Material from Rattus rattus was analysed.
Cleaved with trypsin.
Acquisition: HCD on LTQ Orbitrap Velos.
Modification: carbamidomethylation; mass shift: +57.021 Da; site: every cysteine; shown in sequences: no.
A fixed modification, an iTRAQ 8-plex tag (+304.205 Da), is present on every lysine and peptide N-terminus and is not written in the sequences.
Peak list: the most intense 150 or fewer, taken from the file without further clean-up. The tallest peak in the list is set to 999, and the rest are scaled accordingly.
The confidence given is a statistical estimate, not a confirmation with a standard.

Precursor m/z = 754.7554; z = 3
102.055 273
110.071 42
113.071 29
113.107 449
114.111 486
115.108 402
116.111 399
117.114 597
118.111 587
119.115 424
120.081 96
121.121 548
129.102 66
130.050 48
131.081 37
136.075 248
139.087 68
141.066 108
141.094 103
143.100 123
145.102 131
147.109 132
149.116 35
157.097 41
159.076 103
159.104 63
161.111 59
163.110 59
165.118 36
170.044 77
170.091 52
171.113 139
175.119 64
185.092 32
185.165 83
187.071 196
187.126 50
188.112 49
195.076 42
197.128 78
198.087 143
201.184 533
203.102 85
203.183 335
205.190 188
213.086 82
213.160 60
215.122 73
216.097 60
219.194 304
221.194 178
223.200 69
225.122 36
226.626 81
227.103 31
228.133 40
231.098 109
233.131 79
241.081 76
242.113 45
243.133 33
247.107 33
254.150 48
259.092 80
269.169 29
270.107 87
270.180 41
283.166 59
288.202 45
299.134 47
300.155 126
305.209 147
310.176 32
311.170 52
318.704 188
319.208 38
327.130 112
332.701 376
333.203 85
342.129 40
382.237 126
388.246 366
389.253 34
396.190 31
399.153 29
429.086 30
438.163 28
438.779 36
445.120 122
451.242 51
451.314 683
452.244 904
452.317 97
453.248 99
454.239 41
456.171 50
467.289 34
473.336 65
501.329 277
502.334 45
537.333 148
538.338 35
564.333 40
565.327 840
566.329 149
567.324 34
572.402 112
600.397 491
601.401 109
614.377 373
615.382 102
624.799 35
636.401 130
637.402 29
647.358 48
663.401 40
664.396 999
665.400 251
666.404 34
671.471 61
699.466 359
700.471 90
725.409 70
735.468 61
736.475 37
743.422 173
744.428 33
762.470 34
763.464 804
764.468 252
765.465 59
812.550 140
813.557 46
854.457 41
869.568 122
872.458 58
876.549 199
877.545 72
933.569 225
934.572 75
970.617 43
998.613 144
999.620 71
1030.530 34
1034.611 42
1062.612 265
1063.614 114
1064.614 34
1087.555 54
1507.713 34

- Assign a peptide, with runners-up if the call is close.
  {"M(ox)IVVLGEIGGTEEYK": "99%"}

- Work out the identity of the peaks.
  E immonium 102.055
reporter ion 113.107
reporter ion 114.111
reporter ion 115.108
reporter ion 116.111
reporter ion 117.114
reporter ion 118.111
reporter ion 119.115
reporter ion 121.121
internal GT-CO 131.081
Y immonium 136.075
internal GT-H2O 141.066
internal GT 159.076
internal LG 171.113
internal IV-CO 185.165
internal GE 187.071
internal GGT-H2O 198.087
internal TE-CO 203.102
internal TE-H2O 213.086
internal IV 213.160
internal GGT 216.097
internal EI-H2O 225.122
internal IGG 228.133
internal TE 231.098
internal EE-H2O 241.081
internal EI 243.133
internal EE 259.092
internal VLG 270.180
internal LGE 300.155
intact tag 305.209
y1 451.314
b1 452.244
y1 isotope 452.317
b1 isotope 453.248
b2-CH4SO 501.329
b2-CH4SO isotope 502.334
a2 537.333
a2 isotope 538.338
b2 565.327
b2 isotope 566.329
b2 2nd isotope 567.324
b3-CH4SO 600.397
b3-CH4SO isotope 601.401
y2 614.377
y2 isotope 615.382
a3 636.401
a3 isotope 637.402
b3 664.396
b3 isotope 665.400
b3 2nd isotope 666.404
b4-CH4SO 699.466
b4-CH4SO isotope 700.471
y3-H2O 725.409
a4 735.468
a4 isotope 736.475
y3 743.422
y3 isotope 744.428
b4 763.464
b4 isotope 764.468
b4 2nd isotope 765.465
b5-CH4SO 812.550
b5-CH4SO isotope 813.557
y4-H2O 854.457
b6-CH4SO 869.568
y4 872.458
b5 876.549
b5 isotope 877.545
b6 933.569
b6 isotope 934.572
b7-CH4SO 998.613
b7-CH4SO isotope 999.620
y6 1030.530
a7 1034.611
b7 1062.612
b7 isotope 1063.614
b7 2nd isotope 1064.614
y7 1087.555

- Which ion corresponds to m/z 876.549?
  m/z 876.549 is due to b5, that is, the first 5 residues (MIVVL), charge 1+.